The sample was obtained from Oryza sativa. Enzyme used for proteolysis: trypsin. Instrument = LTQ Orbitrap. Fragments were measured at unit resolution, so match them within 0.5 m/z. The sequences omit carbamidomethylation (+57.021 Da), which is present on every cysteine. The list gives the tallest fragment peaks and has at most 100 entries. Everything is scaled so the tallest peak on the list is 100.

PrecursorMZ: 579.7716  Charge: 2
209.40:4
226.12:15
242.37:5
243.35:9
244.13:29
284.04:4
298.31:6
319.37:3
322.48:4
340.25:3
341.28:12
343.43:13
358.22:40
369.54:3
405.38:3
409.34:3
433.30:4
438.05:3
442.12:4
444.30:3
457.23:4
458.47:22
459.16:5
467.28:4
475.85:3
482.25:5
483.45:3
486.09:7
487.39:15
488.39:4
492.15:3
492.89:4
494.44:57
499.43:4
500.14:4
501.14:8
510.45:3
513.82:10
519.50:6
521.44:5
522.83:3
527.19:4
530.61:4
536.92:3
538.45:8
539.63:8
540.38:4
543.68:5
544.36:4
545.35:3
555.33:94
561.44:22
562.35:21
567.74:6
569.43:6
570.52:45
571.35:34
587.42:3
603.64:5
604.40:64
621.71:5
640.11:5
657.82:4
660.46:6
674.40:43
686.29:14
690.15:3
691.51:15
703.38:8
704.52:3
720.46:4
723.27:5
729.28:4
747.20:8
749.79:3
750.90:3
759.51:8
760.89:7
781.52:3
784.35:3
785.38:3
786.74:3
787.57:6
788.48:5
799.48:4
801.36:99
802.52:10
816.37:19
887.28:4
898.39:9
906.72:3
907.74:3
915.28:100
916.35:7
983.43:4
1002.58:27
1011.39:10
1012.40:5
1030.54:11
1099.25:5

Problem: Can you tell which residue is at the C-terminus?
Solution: K (lysine).

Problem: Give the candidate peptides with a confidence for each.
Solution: RWPDMDNPK
Confidence: 0.99

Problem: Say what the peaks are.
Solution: 226.12: y2-H2O | 244.13: y2 | 340.25: y3-H2O | 341.28: y3-NH3 | 358.22: y3 | 458.47: b7²⁺ | 555.33: b4 | 570.52: precursor-H2O²⁺ | 604.40: y5 | 686.29: b5 | 784.35: b6-NH3 | 801.36: b6 | 802.52: b6 13C | 816.37: y7 | 898.39: b7-NH3 | 915.28: b7 | 916.35: b7 13C | 1002.58: y8